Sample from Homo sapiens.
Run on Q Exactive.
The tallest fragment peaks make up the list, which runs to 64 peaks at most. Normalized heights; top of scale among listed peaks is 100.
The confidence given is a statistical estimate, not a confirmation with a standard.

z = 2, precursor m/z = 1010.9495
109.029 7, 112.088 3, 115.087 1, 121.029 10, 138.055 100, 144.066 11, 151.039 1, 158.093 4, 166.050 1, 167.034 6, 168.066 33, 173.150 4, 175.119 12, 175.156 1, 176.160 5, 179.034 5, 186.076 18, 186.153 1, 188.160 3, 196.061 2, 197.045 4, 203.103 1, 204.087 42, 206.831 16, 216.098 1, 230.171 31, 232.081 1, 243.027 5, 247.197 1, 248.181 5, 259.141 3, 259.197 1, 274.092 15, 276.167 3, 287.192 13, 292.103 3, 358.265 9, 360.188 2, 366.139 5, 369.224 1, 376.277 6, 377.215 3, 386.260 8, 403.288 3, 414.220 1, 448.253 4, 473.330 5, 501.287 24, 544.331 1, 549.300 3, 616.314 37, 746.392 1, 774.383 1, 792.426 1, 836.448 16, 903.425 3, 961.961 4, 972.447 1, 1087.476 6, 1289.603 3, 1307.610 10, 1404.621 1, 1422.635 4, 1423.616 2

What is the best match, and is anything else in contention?
* (+229.16)-GVDDGTES(+79.97)DTSVTATTR (prob. 98%)

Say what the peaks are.
112.088 immonium R-NH3, 158.093 y1-NH3, 175.119 y1, 230.171 tag ion, 259.141 y2-NH3, 259.197 a1, 276.167 y2, 287.192 b1, 358.265 a2, 360.188 y3-NH3, 377.215 y3, 386.260 b2, 448.253 y4, 501.287 b3, 549.300 y5, 616.314 b4, 746.392 a6, 774.383 b6, 836.448 y8, 903.425 b7, 961.961 p-H3PO4 2+, 972.447 b8-H3PO4, 1087.476 b9-H3PO4, 1307.610 y13-H3PO4, 1422.635 y14-H3PO4, 1423.616 y14-H3PO4 isotope

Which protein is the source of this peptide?
Histone-lysine N-methyltransferase 2A (KMT2A, Q03164), residues 2719 to 2735.

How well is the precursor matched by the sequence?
+0.4 ppm, based on a calculated m/z of 1010.9491.

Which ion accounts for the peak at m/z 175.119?
Assignment for m/z 175.119: y1, i.e. the last residue (R), charge 1+.